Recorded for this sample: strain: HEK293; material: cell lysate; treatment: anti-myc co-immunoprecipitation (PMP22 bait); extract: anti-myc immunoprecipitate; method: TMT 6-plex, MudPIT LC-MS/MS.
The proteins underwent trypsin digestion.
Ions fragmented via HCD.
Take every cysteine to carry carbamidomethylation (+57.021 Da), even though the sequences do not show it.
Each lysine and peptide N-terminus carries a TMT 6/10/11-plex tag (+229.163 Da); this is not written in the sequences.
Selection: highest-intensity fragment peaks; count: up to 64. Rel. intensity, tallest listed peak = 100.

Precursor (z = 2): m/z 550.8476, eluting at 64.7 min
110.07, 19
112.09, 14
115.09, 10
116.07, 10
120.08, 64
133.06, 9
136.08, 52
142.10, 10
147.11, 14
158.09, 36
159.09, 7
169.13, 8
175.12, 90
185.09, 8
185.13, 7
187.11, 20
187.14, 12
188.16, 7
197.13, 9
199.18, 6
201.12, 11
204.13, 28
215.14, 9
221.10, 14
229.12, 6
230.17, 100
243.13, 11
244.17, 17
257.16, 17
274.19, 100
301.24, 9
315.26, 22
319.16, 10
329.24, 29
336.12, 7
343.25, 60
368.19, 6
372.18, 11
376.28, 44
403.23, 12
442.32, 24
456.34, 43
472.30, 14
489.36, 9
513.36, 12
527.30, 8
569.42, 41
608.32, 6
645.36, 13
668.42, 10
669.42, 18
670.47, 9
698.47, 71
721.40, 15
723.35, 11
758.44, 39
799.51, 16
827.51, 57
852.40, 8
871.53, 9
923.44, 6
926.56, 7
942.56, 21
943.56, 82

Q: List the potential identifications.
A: {"IILEEVR": "99%"}

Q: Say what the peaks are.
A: {"imm(R-NH3)": 112.09, "y1-NH3": 158.09, "y1": 175.12, "int(EV-CO)": 201.12, "int(LE-CO)": 215.14, "int(EV)": 229.12, "tag ion": 230.17, "int(LE)": 243.13, "y2-NH3": 257.16, "y2": 274.19, "a1": 315.26, "b1": 343.25, "int(LEE)": 372.18, "y3": 403.23, "b2": 456.34, "b3": 569.42, "y5": 645.36, "a4": 670.47, "b4": 698.47, "y6": 758.44, "a5": 799.51, "b5": 827.51}

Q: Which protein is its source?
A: Phosphatidylinositol N-acetylglucosaminyltransferase subunit A (PIGA, P37287), residues 269 to 275.